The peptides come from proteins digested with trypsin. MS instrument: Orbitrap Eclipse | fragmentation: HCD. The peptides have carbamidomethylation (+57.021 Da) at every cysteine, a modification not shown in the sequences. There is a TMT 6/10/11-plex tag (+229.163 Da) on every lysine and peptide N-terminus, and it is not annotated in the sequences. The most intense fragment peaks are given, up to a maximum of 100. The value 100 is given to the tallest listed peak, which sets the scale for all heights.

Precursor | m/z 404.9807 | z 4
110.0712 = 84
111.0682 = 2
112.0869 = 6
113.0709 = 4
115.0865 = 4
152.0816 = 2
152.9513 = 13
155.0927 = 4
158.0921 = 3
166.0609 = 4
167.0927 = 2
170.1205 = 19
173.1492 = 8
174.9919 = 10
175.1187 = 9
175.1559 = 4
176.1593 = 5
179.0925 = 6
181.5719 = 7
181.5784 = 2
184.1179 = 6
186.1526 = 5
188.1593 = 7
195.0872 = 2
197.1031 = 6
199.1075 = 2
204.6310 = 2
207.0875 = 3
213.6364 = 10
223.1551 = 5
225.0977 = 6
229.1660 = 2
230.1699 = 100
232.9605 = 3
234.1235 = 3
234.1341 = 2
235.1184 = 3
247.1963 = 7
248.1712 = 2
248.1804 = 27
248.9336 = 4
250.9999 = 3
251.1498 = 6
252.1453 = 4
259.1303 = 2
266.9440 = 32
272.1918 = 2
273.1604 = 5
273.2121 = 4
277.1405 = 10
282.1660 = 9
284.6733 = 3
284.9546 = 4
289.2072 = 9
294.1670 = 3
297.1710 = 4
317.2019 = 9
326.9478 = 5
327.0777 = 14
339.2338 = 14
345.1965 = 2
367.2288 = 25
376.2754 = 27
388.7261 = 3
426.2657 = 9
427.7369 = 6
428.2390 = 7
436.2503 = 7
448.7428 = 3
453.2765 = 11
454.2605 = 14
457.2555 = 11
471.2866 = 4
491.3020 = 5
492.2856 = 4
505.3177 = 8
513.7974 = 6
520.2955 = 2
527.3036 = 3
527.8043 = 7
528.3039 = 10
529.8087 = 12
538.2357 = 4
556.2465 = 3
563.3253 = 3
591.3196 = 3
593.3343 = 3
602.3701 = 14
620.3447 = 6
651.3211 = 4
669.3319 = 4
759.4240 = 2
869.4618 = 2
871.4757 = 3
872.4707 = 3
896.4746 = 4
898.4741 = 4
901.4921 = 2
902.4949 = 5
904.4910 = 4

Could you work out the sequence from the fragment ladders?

The precursor is at m/z 404.9807, its charge is 4+, and its neutral mass is 1615.894 Da.

y-ion series, C-terminus onward, starting at 19.018 (water plus a proton):
y1 376.2754: +357.2576 = K(+229.16)
y2 491.3020: +115.0266 = D
y3 620.3447: +129.0427 = E
Intact peptide (MH+) less the final y ion: 996.56 = a gap, left open

For the b series, read from the N-terminus and start from a proton (1.007):
b1 367.2288: +366.2215 = H with the terminal +229.16
b2 454.2605: +87.0317 = S
b3 591.3196: +137.0591 = H

Given the precursor mass, the b ion at 591.3196 and the y ion at 620.3447 break bonds that are 406.24 apart: a gap, left open

Result: HSH<gap 406.24>EDK, incomplete where a mass is shown.

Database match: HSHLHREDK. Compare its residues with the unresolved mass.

LHR accounts for the 406.24 gap (calc. 406.244).
The peptide's calculated mass is 1615.895 Da.

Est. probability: 99%
Marked peaks: 376.2754: y1; 491.3020: y2; 620.3447: y3; 388.7261: y4^2; 457.2555: y5^2; 513.7974: y6^2; 367.2288: b1; 184.1179: b1^2; 454.2605: b2; 591.3196: b3; 759.4240: y4-NH3; 896.4746: y5-NH3; 448.7428: y5-NH3^2; 436.2503: b2-H2O; 339.2338: a1; 426.2657: a2; 563.3253: a3; 538.2357: int. HRED; 110.0712: H immonium; 112.0869: R-NH3 immonium; 230.1699: intact tag